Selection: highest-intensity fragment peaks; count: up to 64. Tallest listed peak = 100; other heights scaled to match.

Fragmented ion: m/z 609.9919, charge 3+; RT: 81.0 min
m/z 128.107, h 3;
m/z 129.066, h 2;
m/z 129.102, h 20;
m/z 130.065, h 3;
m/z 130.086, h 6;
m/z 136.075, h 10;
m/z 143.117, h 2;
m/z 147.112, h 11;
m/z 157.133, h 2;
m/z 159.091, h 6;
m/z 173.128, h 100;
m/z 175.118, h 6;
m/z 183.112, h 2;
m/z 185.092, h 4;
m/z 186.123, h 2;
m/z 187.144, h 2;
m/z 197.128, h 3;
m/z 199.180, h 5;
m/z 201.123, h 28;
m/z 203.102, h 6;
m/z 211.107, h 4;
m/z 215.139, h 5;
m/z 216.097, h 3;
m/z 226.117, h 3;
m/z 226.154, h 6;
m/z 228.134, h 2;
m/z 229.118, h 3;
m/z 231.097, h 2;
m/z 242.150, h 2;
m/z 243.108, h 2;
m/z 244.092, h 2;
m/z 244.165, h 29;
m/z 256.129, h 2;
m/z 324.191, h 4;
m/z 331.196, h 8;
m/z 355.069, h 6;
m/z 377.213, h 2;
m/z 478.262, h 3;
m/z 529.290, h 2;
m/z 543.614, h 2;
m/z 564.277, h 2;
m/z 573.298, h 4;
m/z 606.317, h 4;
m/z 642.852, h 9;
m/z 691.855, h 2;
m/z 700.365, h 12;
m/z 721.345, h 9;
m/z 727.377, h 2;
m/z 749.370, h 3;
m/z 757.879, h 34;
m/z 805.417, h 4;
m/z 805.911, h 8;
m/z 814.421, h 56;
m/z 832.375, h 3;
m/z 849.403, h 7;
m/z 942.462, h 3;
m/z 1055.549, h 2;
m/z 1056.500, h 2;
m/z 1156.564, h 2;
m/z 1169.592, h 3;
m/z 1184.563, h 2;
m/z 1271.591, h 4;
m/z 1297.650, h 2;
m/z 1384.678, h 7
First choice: SLLDDNLRQSLNQSPK
Certainty: confident
Alternative assignments: none
Mods: none | Precursor mass error: +2.9 ppm | Intensity explained: 72% | Backbone bonds with an ion: 10 of 15 | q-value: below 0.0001 | Protein's organism: Sparus aurata | Order not shown by the fragments: S1-L2, N6-L7, R8-Q9, S10-L11, N12-Q13
Interpreted peaks: 129.102 (y1-H2O) | 130.086 (y1-NH3) | 147.112 (y1) | 173.128 (a2) | 183.112 (b2-H2O) | 185.092 (int. SP) | 201.123 (b2) | 216.097 (int. QS) | 226.154 (y2-H2O) | 228.134 (int. NL) | 229.118 (int. LD) | 243.108 (int. NQ) | 244.165 (y2) | 331.196 (y3) | 529.290 (y9 2+) | 573.298 (y5) | 642.852 (y11 2+) | 691.855 (y12-NH3 2+) | 700.365 (y12 2+) | 749.370 (y13-NH3 2+) | 757.879 (y13 2+) | 805.417 (y14-H2O 2+) | 805.911 (y14-NH3 2+) | 814.421 (y14 2+) | 1055.549 (b9)

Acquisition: The material is from Sparus aurata. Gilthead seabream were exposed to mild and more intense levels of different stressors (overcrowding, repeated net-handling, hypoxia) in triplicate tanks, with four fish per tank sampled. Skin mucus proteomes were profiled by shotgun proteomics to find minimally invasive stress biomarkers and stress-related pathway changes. Protein digestion was performed with trypsin. The instrument was Q Exactive.